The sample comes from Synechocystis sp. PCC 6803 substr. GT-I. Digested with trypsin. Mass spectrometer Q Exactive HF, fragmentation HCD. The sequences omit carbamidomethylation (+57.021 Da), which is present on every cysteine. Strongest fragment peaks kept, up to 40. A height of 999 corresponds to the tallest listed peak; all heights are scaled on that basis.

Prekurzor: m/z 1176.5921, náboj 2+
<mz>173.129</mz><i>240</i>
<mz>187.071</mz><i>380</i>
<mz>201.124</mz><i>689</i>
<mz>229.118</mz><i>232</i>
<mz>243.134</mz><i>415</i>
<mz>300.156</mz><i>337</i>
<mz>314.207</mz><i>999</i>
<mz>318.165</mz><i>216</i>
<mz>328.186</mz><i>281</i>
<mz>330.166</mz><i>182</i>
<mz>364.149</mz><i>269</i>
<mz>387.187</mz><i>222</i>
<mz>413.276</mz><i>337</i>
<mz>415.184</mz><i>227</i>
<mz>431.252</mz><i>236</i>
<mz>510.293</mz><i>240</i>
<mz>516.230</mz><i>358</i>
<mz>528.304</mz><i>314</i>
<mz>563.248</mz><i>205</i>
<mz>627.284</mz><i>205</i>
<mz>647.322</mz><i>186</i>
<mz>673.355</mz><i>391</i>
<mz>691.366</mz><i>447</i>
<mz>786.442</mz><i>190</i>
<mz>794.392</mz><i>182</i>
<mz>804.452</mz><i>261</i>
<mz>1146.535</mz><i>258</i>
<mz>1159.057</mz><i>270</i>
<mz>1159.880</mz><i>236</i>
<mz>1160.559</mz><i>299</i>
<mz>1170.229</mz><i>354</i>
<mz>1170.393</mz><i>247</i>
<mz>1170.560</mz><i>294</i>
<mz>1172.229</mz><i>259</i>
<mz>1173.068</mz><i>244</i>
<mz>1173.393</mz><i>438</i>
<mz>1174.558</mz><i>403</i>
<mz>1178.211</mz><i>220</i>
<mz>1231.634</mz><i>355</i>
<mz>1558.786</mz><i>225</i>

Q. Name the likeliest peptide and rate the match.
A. SILVDYLQNNAQQAFTDLGEL (high, 99%)

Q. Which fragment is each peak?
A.
  318.165 y_3
  431.252 y_4
  647.322 y_6
  794.392 y_7
  201.124 b_2
  314.207 b_3
  413.276 b_4
  528.304 b_5
  691.366 b_6
  804.452 b_7
  1231.634 b_11
  1558.786 b_14
  243.134 y_2-H2O
  300.156 y_3-H2O
  510.293 b_5-H2O
  673.355 b_6-H2O
  786.442 b_7-H2O
  173.129 a_2
  187.071 int(GE)
  229.118 int(DL)
  328.186 int(LVD)
  330.166 int(TDL)
  364.149 int(FTD)
  387.187 int(TDLG)
  415.184 int(DLGE)

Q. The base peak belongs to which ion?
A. m/z 314.207 is b_3: the first 3 residues (SIL), charge 1+.

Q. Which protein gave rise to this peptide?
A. Slr0306 protein (slr0306, Q55910), residues 486 to 506.

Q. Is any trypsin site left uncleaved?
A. Zero.